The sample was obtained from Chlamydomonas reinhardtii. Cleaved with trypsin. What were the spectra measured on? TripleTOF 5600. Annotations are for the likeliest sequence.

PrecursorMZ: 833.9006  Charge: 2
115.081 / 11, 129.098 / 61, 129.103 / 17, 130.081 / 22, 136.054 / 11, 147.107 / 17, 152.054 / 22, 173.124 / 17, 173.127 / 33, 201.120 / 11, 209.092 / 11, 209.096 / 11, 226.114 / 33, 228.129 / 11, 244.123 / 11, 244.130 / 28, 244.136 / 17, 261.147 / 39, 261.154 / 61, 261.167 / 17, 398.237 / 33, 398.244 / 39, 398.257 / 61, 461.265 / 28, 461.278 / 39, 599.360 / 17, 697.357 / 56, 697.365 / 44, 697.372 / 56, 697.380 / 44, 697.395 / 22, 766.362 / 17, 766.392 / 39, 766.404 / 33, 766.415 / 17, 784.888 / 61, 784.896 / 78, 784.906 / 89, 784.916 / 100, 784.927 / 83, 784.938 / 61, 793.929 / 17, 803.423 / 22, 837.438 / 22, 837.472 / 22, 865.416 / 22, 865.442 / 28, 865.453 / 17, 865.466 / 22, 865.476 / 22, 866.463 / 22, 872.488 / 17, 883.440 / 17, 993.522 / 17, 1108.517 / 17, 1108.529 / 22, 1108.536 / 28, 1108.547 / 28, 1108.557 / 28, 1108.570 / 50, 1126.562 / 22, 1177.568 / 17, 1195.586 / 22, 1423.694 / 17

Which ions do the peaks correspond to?
261.154 → y2+
461.278 → y4+
803.423 → y7+
398.257 → b4+
697.365 → b7+
129.103 → y1-H2O+
244.130 → y2-NH3+
766.392 → b8-H3PO4+
865.453 → b9-H3PO4+
993.522 → b10-H3PO4+
1108.536 → b11-H3PO4+
1195.586 → b12-H3PO4+
784.906 → precursor-H3PO4++

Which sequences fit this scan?
AGIRPSDS(ph)VQDSLNK - near certain, 98%